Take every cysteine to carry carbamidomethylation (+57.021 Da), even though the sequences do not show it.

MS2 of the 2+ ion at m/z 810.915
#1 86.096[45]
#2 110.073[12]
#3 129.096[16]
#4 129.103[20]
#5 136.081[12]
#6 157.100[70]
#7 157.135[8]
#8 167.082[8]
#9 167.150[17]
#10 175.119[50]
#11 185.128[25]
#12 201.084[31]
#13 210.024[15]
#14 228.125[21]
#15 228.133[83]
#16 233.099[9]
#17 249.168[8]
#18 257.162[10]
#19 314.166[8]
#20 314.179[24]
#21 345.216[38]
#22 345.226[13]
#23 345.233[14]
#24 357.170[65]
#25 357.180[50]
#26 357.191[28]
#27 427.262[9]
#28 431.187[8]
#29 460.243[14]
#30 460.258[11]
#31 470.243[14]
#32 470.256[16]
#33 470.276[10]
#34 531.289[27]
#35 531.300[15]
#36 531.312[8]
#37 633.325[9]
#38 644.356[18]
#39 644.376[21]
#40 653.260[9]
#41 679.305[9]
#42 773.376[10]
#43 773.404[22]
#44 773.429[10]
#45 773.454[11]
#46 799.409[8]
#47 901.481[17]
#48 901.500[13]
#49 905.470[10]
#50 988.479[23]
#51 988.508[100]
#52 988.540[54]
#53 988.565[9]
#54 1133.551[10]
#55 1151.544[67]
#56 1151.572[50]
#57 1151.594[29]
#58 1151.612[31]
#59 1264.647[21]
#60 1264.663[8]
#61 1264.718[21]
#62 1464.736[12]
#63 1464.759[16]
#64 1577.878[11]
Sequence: [Carbamyl]-LAELYSQELADAVR (fairly confident)
Modifications: carbamylation on the N-terminus | Formula: C70H113N19O25 | Bonds covered: 12 of 13 | Taxon: Streptomyces globisporus | Observed mass: 1619.815 Da
Fragment ions:
y9 988.508
b2 228.133
b1 157.100
y10 1151.572
b3 357.180
y1 175.119
imm(L/I) 86.096
y5 531.289
internal LA 185.128
y7 773.404
y6 644.376
y11 1264.647
a1 129.103
y8 901.481
b4 470.256
y3 345.226
y13 1464.736
y4 460.258
y2-NH3 257.162
y10-H2O 1133.551
b5 633.325
internal LA-CO 157.135

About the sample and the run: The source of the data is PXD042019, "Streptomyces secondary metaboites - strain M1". The sample was taken from Streptomyces globisporus. Experimental condition: strain: M1 (rhizosphere isolate); material: mycelium (intracellular proteins); time: 3 days; extract: tryptic/Lys-C peptides of TCA-precipitated protein. Digestion of the proteins employed trypsin. Spectrometer: TripleTOF 5600.